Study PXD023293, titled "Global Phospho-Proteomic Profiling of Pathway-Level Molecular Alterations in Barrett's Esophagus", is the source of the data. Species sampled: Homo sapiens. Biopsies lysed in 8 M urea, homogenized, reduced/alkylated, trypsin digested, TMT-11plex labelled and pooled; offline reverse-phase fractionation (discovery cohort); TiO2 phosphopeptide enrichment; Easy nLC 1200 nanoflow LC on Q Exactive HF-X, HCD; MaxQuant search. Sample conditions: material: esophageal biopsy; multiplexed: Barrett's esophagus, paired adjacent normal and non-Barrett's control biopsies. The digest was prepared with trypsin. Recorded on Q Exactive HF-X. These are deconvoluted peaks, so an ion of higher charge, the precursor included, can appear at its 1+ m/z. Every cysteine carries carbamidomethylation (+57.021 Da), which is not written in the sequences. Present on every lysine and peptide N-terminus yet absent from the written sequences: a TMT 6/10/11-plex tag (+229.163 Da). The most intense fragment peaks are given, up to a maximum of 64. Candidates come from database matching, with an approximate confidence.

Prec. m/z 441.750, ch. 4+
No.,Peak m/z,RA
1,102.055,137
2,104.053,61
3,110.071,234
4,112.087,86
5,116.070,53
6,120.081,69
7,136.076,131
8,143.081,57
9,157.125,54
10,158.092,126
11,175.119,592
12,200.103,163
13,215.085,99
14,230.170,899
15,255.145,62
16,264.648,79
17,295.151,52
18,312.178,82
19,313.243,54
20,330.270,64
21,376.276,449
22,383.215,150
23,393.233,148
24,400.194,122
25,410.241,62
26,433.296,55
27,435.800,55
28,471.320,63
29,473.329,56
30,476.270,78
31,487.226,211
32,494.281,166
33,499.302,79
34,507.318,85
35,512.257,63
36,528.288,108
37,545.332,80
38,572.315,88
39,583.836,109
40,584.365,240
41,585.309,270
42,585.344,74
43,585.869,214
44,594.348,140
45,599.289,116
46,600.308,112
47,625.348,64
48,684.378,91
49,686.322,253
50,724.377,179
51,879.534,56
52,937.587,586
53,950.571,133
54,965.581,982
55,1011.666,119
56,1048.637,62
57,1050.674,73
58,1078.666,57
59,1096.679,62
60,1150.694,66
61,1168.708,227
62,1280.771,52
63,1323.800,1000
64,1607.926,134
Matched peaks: 102.055 = imm. E | 110.071 = imm. H | 112.087 = imm. R-NH3 | 136.076 = imm. Y | 158.092 = y1-NH3+ | 175.119 = y1+ | 230.170 = tag ion | 295.151 = y2-NH3+ | 312.178 = y2+ | 383.215 = y3+ | 393.233 = b1+ | 476.270 = b2-H2O+ | 494.281 = b2+ | 512.257 = y4+ | 599.289 = y5+ | 686.322 = y6+ | 937.587 = a4+ | 965.581 = b4+ | 1050.674 = a5+ | 1078.666 = b5+
Top hit: YTNKISSEAHR
Probability: 99%
Next best: none in contention
Mods: only the fixed ones
Chemical formula: C71[13C]8H128N20[15N]2O23
Source protein: Xaa-Pro dipeptidase (PEPD, P12955)
Protein's organism: Homo sapiens
Precursor neutral mass: 1762.971 Da
Residues the ladder does not order: N3-K4